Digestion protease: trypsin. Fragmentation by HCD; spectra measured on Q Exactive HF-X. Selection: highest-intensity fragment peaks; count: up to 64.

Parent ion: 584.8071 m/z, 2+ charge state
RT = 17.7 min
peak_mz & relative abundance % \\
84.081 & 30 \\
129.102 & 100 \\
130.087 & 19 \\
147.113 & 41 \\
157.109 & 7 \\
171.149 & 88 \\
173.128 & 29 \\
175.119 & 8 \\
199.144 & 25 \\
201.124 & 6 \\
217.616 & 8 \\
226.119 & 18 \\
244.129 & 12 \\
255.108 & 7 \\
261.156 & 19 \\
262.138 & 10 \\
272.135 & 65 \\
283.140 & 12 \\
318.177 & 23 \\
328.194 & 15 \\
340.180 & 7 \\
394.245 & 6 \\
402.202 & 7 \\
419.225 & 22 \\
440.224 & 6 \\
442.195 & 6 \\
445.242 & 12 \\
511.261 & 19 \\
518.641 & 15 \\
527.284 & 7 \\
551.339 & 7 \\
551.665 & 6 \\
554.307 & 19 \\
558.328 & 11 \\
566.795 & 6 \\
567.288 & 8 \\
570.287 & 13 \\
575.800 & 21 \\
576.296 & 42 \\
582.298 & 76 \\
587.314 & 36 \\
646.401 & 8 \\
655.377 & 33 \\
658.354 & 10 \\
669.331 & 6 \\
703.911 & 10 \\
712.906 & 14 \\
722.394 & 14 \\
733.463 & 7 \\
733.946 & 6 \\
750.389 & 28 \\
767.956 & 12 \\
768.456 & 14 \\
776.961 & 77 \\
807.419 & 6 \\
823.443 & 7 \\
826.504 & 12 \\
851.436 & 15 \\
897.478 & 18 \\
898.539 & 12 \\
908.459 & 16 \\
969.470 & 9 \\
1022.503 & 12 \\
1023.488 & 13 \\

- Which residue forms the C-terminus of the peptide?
  Lysine (K).

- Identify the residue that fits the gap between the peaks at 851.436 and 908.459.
  The match is glycine (G): gap 57.023, residue mass 57.021.

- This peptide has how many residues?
  A total of 12 residues.

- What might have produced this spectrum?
  RDPAAAPATGNK
Estimated probability: 0.99

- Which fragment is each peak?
  K-NH3 immonium (84.081), y1-H2O (129.102), y1-NH3 (130.087), y1 (147.113), y2-NH3 (244.129), b2-NH3 (255.108), y2 (261.156), b2 (272.135), b6-NH3++ (283.140), y3 (318.177), b7++ (340.180), y4-NH3 (402.202), y4 (419.225), b4 (440.224), b5 (511.261), a6 (554.307), y6-NH3 (570.287), prec-H2O++ (575.800), prec-NH3++ (576.296), b6 (582.298), y6 (587.314), y7 (658.354), a8 (722.394), b8 (750.389), a9 (823.443), b9 (851.436), y10 (897.478), b10 (908.459), b11 (1022.503)

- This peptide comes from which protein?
  2-oxoglutarate dehydrogenase complex component E1 (Ogdh, Q60597), residues 988 to 999; it is shared, with other genes numbering 1.